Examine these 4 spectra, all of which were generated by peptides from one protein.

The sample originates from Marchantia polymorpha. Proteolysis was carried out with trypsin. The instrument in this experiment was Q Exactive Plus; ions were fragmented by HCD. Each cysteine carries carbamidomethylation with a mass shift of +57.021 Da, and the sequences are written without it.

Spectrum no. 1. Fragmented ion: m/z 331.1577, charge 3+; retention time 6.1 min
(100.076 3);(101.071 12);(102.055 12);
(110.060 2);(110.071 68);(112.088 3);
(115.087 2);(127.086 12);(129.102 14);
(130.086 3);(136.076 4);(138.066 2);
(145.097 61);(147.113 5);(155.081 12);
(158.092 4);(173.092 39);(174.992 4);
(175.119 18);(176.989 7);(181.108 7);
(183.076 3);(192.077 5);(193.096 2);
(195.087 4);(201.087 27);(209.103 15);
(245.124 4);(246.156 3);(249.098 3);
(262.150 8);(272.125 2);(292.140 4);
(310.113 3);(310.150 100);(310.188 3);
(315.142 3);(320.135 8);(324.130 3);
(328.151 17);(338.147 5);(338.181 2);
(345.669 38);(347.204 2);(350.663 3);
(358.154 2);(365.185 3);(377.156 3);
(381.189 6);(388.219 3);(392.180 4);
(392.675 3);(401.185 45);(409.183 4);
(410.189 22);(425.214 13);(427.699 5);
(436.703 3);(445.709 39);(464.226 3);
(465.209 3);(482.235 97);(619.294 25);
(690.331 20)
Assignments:
mz,ion
175.12,y1
262.15,y2
425.21,y3
482.24,y4
619.29,y5
310.15,y5++
690.33,y6
345.67,y6++
410.19,y7++
445.71,y8++
173.09,b2
158.09,y1-NH3
245.12,y2-NH3
464.23,y4-H2O
465.21,y4-NH3
401.19,y7-H2O++
436.70,y8-H2O++
155.08,b2-H2O
145.10,a2
181.11,int(AH-CO)
183.08,int(AE-H2O)
195.09,int(HG)
201.09,int(AE)
209.10,int(AH)
272.13,int(AEA)
320.14,int(EAH-H2O)
338.15,int(EAH)
409.18,int(AEAH)
102.06,imm. E
110.07,imm. H
112.09,imm. R-NH3
136.08,imm. Y
Top hit: TAEAHGYSR (prob. 0.99)

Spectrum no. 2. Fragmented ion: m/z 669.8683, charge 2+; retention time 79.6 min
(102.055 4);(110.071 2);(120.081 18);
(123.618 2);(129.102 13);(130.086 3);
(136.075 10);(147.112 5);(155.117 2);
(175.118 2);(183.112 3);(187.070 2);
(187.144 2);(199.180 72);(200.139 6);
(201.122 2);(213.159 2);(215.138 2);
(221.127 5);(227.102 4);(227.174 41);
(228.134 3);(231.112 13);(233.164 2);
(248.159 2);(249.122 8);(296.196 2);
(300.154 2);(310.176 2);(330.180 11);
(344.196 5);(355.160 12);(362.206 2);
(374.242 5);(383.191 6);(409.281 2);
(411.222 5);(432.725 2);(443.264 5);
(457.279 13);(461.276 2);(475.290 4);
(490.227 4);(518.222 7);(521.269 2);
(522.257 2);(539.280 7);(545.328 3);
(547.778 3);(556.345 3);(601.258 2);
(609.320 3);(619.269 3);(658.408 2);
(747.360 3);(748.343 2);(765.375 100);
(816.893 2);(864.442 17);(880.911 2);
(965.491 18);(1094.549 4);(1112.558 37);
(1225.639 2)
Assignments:
mz,ion
147.11,y1
248.16,y2
411.22,y3
539.28,y4
765.38,y6
383.19,y6++
864.44,y7
432.73,y7++
965.49,y8
1112.56,y9
1225.64,y10
227.17,b2
374.24,b3
475.29,b4
129.10,y1-H2O
130.09,y1-NH3
521.27,y4-H2O
522.26,y4-NH3
747.36,y6-H2O
748.34,y6-NH3
1094.55,y9-H2O
547.78,y9-H2O++
457.28,b4-H2O
556.35,b5-H2O
199.18,a2
183.11,int(TV-H2O)
201.12,int(TV)
221.13,int(FT-CO)
227.10,int(PE)
231.11,int(FT-H2O)
249.12,int(FT)
344.20,int(IFT-H2O)
355.16,int(PEQ)
362.21,int(IFT)
461.28,int(IFTV)
518.22,int(PEQY)
619.27,int(PEQYT)
102.06,imm. E
120.08,imm. F
136.08,imm. Y
Top hit: LIFTVPEQYTK (prob. 0.99)

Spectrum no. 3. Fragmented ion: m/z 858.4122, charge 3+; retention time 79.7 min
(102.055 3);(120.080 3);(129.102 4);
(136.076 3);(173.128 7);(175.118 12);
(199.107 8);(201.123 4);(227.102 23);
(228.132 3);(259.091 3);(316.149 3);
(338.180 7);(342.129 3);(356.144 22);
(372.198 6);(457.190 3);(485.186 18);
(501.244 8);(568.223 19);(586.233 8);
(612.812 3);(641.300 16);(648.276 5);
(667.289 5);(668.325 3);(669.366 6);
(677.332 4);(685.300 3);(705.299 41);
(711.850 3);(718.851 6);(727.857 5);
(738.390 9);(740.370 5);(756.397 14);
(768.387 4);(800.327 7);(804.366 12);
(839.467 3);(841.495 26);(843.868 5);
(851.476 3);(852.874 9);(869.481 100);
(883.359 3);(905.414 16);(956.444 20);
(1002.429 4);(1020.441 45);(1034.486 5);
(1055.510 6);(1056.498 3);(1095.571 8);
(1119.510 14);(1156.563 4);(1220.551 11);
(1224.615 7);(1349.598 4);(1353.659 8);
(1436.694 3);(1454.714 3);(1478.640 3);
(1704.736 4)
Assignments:
mz,ion
175.12,y1
338.18,y2
501.24,y3
648.28,y4
705.30,y5
804.37,y6
905.41,y7
1020.44,y8
1119.51,y9
1220.55,y10
1349.60,y11
1478.64,y12
1704.74,y14
852.87,y14++
372.20,b3
669.37,b6
756.40,b7
869.48,b8
1095.57,b10
1224.62,b11
612.81,b11++
1353.66,b12
677.33,b12++
1454.71,b13
727.86,b13++
641.30,y5-CH4SO
740.37,y6-CH4SO
956.44,y8-CH4SO
1002.43,y8-H2O
1055.51,y9-CH4SO
1156.56,y10-CH4SO
843.87,y14-H2O++
738.39,b7-H2O
851.48,b8-H2O
668.33,b12-H2O++
1436.69,b13-H2O
718.85,b13-H2O++
768.39,b14-H2O++
173.13,int(SI-CO)
199.11,int(PE-CO)
201.12,int(SI)
227.10,int(PE)
259.09,int(EE)
316.15,int(TVD)
356.14,int(PEE)
485.19,int(PEEE)
586.23,int(PEEET)
685.30,int(PEEETV)
102.06,imm. E
136.08,imm. Y
Top hit: SQRPSISIPEEETVDTVGM[+15.9949]YYR (prob. 0.99)

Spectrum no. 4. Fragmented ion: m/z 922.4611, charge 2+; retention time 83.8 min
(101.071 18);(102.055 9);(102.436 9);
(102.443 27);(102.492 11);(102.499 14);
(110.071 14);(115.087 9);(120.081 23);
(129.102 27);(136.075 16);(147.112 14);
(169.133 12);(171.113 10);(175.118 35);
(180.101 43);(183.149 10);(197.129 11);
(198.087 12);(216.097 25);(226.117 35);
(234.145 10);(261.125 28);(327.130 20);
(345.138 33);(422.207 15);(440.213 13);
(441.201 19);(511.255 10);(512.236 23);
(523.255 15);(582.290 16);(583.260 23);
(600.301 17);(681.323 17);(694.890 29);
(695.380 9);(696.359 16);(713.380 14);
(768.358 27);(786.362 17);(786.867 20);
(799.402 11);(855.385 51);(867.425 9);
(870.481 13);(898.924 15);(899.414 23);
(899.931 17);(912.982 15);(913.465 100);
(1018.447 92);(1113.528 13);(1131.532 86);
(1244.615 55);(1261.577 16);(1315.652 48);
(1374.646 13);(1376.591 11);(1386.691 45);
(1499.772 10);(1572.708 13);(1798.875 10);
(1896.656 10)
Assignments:
mz,ion
147.11,y1
234.15,y2
422.21,y4
523.26,y5
681.32,y7
768.36,y8
855.39,y9
1018.45,y10
1131.53,y11
1244.62,y12
1315.65,y13
1386.69,y14
1499.77,y15
216.10,b2
345.14,b3
600.30,b6
713.38,b7
129.10,y1-H2O
1113.53,y11-H2O
198.09,b2-H2O
327.13,b3-H2O
440.21,b4-H2O
441.20,b4-NH3
511.26,b5-H2O
512.24,b5-NH3
582.29,b6-H2O
696.36,b7-NH3
101.07,a1
102.06,imm. E
136.08,imm. Y
Top hit: QSEIAALLYSSGTTGMSK (prob. 0.99)

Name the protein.
4-coumarate--CoA ligase (AXG93_1513s1030, A0A176W9L3).

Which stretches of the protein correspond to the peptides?
TAEAHGYSR (13-21), SQRPSISIPEEETVDTVGMYYR (28-49), LIFTVPEQYTK (142-152), QSEIAALLYSSGTTGMSK (197-214).

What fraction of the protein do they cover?
60 of its 552 residues (11%).